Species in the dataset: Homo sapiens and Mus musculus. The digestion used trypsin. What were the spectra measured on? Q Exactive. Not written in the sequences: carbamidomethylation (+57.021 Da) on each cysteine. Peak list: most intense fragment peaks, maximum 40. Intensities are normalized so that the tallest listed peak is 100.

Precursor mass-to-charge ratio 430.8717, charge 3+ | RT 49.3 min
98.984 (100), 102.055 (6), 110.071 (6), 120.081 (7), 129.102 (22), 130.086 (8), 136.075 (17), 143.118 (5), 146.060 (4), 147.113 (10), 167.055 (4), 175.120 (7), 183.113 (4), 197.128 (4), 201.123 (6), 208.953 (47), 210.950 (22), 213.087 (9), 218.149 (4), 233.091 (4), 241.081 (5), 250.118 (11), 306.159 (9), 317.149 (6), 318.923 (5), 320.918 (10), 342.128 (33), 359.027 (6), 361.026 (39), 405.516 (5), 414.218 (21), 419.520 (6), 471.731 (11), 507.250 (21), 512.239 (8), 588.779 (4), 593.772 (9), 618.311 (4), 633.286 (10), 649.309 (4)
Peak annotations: {"imm(E)": 102.055, "imm(H)": 110.071, "imm(Y)": 136.075, "y1": 175.120, "a2": 250.118, "y2": 306.159, "y6 2+": 414.218, "y7 2+": 471.731, "y8 2+": 507.250, "y9 2+": 588.779}
Peptide candidates:
1) NYADHVREMR	confident, 99%
Modifications: none
Chemical formula: C53H83N19O17S
Intensity explained: 21%
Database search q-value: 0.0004
Organism: Homo sapiens
Observed mass: 1289.593 Da